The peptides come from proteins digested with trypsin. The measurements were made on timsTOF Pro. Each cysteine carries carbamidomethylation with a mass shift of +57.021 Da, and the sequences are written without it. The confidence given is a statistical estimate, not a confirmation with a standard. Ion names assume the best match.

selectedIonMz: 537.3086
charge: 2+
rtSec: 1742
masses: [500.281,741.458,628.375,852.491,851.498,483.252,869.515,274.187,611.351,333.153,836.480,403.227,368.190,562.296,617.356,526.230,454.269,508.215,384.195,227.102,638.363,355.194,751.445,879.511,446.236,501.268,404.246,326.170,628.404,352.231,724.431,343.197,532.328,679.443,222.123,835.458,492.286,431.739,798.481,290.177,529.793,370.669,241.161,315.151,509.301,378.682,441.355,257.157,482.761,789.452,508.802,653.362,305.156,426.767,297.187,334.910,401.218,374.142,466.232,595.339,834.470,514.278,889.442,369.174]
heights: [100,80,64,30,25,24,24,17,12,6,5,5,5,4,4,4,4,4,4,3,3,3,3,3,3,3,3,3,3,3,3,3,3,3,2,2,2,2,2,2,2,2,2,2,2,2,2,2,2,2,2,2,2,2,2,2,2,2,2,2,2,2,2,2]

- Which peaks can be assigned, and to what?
  274.187 is y2 +VR | 403.227 is y3 +E | 500.281 is y4 +P | 628.375 is y5 +K | 741.458 is y6 +L | 869.515 is y7 +Q | 508.802 is y8++ +F | 333.153 is b3 +GFQ | 446.236 is b4 +L | 257.157 is y2-NH3 | 483.252 is y4-NH3 | 611.351 is y5-NH3 | 724.431 is y6-NH3 | 851.498 is y7-H2O | 852.491 is y7-NH3 | 305.156 is a3 | 227.102 is int. PE | 326.170 is int. PEV | 355.194 is int. KPE | 509.301 is y8++ M+1

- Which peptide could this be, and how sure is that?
  GFQLKPEVR
Match probability: 0.99